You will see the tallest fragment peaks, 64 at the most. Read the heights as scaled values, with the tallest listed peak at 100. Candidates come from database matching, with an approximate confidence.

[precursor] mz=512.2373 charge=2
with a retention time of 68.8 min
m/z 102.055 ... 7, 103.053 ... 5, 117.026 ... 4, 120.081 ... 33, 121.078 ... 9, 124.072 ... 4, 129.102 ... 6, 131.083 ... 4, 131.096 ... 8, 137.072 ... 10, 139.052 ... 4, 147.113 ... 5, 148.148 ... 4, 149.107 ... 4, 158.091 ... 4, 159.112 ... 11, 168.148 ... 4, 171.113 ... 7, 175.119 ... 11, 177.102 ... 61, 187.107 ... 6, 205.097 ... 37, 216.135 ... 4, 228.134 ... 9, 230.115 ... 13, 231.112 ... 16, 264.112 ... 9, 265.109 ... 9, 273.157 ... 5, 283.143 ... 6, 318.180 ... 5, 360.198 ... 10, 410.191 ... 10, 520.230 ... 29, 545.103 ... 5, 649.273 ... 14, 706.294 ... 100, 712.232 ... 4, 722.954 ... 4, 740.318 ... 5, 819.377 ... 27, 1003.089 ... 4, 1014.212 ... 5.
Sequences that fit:
* GFLGEC[+57.0215]GQR	0.99
Modifications: carbamidomethylation on C6 | Molecular formula: C42H66N14O14S | Error: -0.3 ppm | Matched intensity: 66% | Backbone bonds with an ion: 6 of 8 | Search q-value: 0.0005 | Neutral mass: 1022.460 Da | Order not fixed by the main ion series: G1-F2, G7-Q8
What each peak is: 175.119 -> y1+ +R | 360.198 -> y3+ +GQ | 520.230 -> y4+ +C[+57.0215] | 649.273 -> y5+ +E | 706.294 -> y6+ +G | 819.377 -> y7+ +L | 410.191 -> y7++ | 205.097 -> b2+ +GF | 318.180 -> b3+ +L | 158.091 -> y1-NH3+ | 177.102 -> a2+ | 171.113 -> internal LG | 102.055 -> imm. E | 120.081 -> imm. F

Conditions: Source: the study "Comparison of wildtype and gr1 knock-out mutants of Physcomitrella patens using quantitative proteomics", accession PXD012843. The sample derives from Physcomitrium patens. 15N metabolic labelling of protonema, mill homogenisation, SDS extraction, FASP tryptic digestion; nanoLC C18 50 cm gradient on Q Exactive Plus, positive mode, top-12 HCD data-dependent acquisition. Conditions of this sample: material: protonema; treatment: low light; mixed genotypes: wild type background (plastid roGFP2 sensor line) and gr1 knockout. Enzyme used for proteolysis: trypsin. The data were collected using HCD fragmentation.